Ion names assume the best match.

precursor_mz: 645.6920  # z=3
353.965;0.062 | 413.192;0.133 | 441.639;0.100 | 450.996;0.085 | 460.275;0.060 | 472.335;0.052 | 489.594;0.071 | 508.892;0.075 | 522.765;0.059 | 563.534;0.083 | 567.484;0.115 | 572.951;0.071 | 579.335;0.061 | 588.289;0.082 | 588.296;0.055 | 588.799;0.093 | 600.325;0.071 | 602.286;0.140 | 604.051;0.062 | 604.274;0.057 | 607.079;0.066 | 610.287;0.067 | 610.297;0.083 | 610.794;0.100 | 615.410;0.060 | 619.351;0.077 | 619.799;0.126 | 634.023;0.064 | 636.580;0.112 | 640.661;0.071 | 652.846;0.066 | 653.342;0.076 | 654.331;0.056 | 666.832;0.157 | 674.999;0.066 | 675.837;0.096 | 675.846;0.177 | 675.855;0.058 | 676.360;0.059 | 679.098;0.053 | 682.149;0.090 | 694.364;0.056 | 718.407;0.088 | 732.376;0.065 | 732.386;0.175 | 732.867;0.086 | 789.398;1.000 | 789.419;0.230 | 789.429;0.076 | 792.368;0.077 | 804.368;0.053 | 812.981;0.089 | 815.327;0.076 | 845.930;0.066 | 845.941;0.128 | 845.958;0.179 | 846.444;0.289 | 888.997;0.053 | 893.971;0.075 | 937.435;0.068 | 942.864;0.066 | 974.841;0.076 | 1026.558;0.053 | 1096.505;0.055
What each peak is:
579.335: b_5
694.364: b_6 +D
937.435: b_9 +ADG
675.846: b_13^2+
732.386: b_14^2+ +L
789.398: b_15^2+ +N
845.941: b_16^2+ +L
676.360: b_6-H2O
610.297: b_12-H2O^2+
610.794: b_12-NH3^2+
666.832: b_13-H2O^2+
893.971: b_17-NH3^2+
Sequences that fit:
* ATLRHDADGQATLLNLLL: 0.90
Mods: none | Backbone bonds with an ion: 7 of 17 | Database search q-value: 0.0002 | Organism: Mus musculus | Order taken from the database: A1-H5, A7-G9, Q10-L13

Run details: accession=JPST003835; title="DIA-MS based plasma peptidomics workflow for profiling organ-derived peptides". This sample is of Mus musculus origin. Experimental condition: material: liver; extract: endogenous peptide extract. No digest: the peptides were measured without adding a protease. Measured on timsTOF HT.